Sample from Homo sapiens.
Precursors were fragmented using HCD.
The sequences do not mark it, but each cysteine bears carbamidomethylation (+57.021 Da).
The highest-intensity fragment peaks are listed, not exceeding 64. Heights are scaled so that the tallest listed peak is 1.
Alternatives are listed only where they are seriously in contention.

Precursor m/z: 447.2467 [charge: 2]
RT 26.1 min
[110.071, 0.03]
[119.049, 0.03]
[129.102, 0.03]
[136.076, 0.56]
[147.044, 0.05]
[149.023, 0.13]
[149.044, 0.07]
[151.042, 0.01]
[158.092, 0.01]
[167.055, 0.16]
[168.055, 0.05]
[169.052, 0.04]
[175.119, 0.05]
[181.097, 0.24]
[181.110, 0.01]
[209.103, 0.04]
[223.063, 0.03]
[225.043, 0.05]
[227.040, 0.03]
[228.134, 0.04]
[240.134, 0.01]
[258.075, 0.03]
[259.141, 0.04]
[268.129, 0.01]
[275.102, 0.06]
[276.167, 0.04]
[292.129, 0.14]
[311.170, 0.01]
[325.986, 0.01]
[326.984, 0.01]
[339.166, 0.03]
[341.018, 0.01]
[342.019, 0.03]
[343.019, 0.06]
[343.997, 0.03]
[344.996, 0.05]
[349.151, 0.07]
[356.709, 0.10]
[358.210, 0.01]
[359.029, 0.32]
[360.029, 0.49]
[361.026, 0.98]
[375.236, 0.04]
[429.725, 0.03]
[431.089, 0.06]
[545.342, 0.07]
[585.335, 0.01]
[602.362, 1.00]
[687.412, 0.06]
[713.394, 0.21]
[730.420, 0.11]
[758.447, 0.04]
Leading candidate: YQGVAVTR 99%
Monoisotopic mass: 892.4767 Da | Mass error: +2.4 ppm | Explained intensity: 44% | Backbone bonds with an ion: 6 of 7 | Protein match: Ectonucleotide pyrophosphatase/phosphodiesterase family member 7 (ENPP7, Q6UWV6)
Marked peaks:
Imm-Y: 136.076
y1-NH3: 158.092
y1: 175.119
GVA internal: 228.134
y2-NH3: 259.141
b2-NH3: 275.102
y2: 276.167
b2: 292.129
b3: 349.151
y7-H2O 2+: 356.709
y3-NH3: 358.210
y3: 375.236
y5: 545.342
y6-NH3: 585.335
y6: 602.362
y7-NH3: 713.394
y7: 730.420